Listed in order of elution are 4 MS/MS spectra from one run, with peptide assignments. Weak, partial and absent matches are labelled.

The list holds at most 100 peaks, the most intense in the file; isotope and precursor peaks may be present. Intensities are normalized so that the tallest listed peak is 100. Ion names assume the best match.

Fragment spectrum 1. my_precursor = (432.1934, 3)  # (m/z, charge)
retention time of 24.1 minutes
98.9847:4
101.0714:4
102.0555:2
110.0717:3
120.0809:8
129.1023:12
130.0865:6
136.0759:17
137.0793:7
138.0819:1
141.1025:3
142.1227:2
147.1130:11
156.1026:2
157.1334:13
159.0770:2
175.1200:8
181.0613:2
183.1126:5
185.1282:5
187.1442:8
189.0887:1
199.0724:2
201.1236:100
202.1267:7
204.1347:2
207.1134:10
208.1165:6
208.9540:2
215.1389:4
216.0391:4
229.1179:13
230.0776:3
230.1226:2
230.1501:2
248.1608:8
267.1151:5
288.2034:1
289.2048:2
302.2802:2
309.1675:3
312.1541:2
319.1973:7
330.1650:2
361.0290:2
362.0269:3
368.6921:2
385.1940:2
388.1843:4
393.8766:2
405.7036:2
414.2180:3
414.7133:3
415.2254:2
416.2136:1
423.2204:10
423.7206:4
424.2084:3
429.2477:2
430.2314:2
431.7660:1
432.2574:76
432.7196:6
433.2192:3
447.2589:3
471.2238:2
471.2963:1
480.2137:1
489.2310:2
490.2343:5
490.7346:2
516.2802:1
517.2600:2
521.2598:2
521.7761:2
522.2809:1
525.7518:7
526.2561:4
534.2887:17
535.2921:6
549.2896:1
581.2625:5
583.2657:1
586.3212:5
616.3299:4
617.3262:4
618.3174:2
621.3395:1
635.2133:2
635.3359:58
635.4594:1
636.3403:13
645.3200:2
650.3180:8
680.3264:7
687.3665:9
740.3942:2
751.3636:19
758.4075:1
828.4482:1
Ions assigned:
175.1200: y1 +R
368.6921: y5++
490.2343: y7++ +DQ
525.7518: y8++ +A
583.2657: y9++ +D
433.2192: y3-H2O
424.2084: y6-NH3++
102.0555: a1
101.0714: imm(Q)
120.0809: imm(F)
490.7346: y7++ M+1
526.2561: y8++ M+1
Peptide call: EDADQERFER [good, 85%] / something else [speculative, 15%]

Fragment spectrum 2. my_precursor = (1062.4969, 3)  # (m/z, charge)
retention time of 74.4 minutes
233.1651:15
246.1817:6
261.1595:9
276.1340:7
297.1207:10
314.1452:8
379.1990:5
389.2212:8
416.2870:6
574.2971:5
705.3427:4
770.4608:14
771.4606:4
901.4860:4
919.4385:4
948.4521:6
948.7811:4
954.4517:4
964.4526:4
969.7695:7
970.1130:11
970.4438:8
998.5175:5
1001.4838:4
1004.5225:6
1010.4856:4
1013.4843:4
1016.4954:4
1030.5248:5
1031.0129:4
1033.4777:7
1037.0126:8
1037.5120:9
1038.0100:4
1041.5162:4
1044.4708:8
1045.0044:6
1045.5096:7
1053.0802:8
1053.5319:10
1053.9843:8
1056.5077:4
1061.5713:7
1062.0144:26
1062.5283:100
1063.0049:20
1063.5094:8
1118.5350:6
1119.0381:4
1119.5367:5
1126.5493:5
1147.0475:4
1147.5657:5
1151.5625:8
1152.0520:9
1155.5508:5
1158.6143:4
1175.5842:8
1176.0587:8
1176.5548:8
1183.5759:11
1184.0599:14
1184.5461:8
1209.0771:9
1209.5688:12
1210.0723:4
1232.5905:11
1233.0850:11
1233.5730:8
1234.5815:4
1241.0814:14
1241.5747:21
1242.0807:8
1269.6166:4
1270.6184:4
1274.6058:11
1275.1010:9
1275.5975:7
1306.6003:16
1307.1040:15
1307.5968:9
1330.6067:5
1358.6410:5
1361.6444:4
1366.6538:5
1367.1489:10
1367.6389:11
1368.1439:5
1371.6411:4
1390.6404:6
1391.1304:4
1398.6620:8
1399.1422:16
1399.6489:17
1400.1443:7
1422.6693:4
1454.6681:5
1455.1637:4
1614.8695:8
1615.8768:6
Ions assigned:
246.1817: y2 +VK
416.2870: y4 +GL
770.4608: y7 +PWA
1016.4954: y17++
1045.0044: y18++ +G
1126.5493: y19++ +Y
1183.5759: y21++ +GG
1241.0814: y22++ +N[+0.9840]
1306.6003: y23++ +M
1399.1422: y25++ +GQ
261.1595: b2 +LF
389.2212: b3 +Q
574.2971: b5 +GQ
705.3427: b6 +M
1151.5625: y21-CH4SO++
1209.0771: y22-CH4SO++
1274.6058: y23-CH4SO++
1361.6444: y24-H2O++
1367.1489: y25-CH4SO++
1390.6404: y25-NH3++
1454.6681: y26-NH3++
233.1651: a2
1056.5077: precursor-H2O+++
314.1452: int. QGQ
771.4606: y7 M+1
1045.5096: y18++ M+1
1209.5688: y22-CH4SO++ M+1
1210.0723: y22-CH4SO++ M+2
1241.5747: y22++ M+1
1242.0807: y22++ M+2
1275.1010: y23-CH4SO++ M+1
1275.5975: y23-CH4SO++ M+2
1307.1040: y23++ M+1
1307.5968: y23++ M+2
1367.6389: y25-CH4SO++ M+1
1368.1439: y25-CH4SO++ M+2
1391.1304: y25-NH3++ M+1
1399.6489: y25++ M+1
1400.1443: y25++ M+2
1455.1637: y26-NH3++ M+1
Peptide call: LFQGQMN[+0.9840]GGYGDEFELSHEKM[+15.9949]PWAGLVK [fair, 70%] / LFQGQMN[+0.9840]GGYGDEFELSH[+15.9949]EKMPWAGLVK [speculative, 25%]

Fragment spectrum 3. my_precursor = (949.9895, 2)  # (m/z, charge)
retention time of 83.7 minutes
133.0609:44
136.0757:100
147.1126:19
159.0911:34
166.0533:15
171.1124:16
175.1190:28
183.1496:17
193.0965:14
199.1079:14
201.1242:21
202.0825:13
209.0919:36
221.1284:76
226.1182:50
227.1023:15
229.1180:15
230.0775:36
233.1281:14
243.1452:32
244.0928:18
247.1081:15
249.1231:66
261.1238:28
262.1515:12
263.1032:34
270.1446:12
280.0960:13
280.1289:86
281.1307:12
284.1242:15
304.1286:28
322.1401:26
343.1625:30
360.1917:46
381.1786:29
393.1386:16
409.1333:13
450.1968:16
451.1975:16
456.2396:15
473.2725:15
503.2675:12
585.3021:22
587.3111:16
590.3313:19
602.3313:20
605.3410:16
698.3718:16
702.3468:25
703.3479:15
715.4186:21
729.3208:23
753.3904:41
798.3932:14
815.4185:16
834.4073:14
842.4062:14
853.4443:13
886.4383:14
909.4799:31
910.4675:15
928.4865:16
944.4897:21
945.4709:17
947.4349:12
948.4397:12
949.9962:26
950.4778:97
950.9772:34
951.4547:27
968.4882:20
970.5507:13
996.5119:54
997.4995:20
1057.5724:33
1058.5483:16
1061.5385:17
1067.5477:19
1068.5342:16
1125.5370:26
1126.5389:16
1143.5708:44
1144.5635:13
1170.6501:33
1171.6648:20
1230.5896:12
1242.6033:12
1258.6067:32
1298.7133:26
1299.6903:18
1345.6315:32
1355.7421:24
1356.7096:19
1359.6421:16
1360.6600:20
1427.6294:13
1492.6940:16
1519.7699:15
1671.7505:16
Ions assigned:
133.0609: y1 +N
280.1289: y2 +F
381.1786: y3 +T
729.3208: y7
842.4062: y8 +L
243.1452: b2 +NK
503.2675: b4 +PY
602.3313: b5 +V
715.4186: b6 +I
944.4897: b8 +ND
1057.5724: b9 +L
1170.6501: b10 +L
1298.7133: b12 +GA
1355.7421: b13 +G
263.1032: y2-NH3
226.1182: b2-NH3
585.3021: b5-NH3
605.3410: b11-H2O++
304.1286: int. GYT-H2O
322.1401: int. GYT
343.1625: int. IND
360.1917: int. PYV
702.3468: int. PYVIND
136.0757: imm(Y)
281.1307: y2 M+1
703.3479: int. PYVIND M+1
Peptide call: NKPYVINDLLGAGYTFN [firm, 99%]

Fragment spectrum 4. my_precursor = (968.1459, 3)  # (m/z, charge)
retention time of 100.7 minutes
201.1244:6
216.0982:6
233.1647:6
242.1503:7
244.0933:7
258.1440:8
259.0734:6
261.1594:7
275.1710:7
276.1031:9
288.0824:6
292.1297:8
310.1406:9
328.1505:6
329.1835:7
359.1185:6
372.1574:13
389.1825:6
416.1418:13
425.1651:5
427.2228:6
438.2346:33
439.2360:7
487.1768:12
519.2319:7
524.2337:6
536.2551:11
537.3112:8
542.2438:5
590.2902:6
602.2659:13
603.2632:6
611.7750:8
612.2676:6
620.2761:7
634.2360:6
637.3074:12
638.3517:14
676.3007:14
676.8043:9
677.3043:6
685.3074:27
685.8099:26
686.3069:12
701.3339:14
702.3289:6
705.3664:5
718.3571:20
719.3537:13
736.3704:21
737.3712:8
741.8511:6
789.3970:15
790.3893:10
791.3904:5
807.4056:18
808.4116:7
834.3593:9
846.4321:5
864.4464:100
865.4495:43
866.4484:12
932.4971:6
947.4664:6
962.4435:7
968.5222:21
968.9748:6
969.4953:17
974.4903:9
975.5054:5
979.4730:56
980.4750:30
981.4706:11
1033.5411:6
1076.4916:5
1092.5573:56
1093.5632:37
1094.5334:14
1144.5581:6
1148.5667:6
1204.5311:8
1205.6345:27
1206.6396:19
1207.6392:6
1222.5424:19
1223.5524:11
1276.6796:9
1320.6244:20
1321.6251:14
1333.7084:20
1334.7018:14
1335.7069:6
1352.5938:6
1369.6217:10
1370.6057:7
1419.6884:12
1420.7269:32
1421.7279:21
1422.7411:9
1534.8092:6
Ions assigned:
275.1710: y2 +QK
438.2346: y3 +Y
537.3112: y4 +V
638.3517: y5 +T
864.4464: y7 +PE
1092.5573: y9 +LD
1205.6345: y10 +I
1276.6796: y11 +A
1333.7084: y12 +G
1420.7269: y13 +S
276.1031: b2 +QM[+15.9949]
389.1825: b3 +L
536.2551: b4 +F
637.3074: b5 +T
736.3704: b6 +V
807.4056: b7 +A
979.4730: b9 +N[+0.9840]G
1222.5424: b11 +DQ
1369.6217: b12 +F
258.1440: y2-NH3
846.4321: y7-H2O
259.0734: b2-NH3
372.1574: b3-NH3
519.2319: b4-NH3
620.2761: b5-NH3
718.3571: b6-H2O
789.3970: b7-H2O
790.3893: b7-NH3
962.4435: b9-NH3
1076.4916: b10-H2O
1204.5311: b11-H2O
1352.5938: b12-NH3
201.1244: int. TV
216.0982: int. SGA
233.1647: int. LF-CO
242.1503: int. GAI
244.0933: int. DQ
261.1594: int. LF
288.0824: int. N[+0.9840]GD
292.1297: int. YQ
310.1406: int. PET-H2O
328.1505: int. PET
329.1835: int. LSGA
359.1185: int. AN[+0.9840]GD
416.1418: int. N[+0.9840]GDQ
439.2360: y3 M+1
719.3537: b6-H2O M+1
737.3712: b6 M+1
791.3904: b7-NH3 M+1
808.4116: b7 M+1
865.4495: y7 M+1
866.4484: y7 M+2
980.4750: b9 M+1
981.4706: b9 M+2
1093.5632: y9 M+1
1206.6396: y10 M+1
1207.6392: y10 M+2
1223.5524: b11 M+1
1334.7018: y12 M+1
1335.7069: y12 M+2
1421.7279: y13 M+1
1422.7411: y13 M+2
Peptide call: QM[+15.9949]LFTVAN[+0.9840]GDQFLSGAILDPETVYQK [good, 85%] / QM[+15.9949]LFTVANGDQ[+0.9840]FLSGAILDPETVYQK [speculative, 10%]

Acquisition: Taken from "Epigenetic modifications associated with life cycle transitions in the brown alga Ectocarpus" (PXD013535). Derived from Ectocarpus siliculosus. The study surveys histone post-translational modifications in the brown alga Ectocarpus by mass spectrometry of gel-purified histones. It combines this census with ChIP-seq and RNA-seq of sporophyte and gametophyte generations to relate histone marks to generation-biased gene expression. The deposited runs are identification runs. Sample conditions: strain: Ec32; material: histones from isolated nuclei; extract: acid-extracted histones, SDS-PAGE gel band, protease digest. Proteins were cut into peptides with trypsin. Fragmentation was carried out by HCD, with Q Exactive HF-X as the instrument.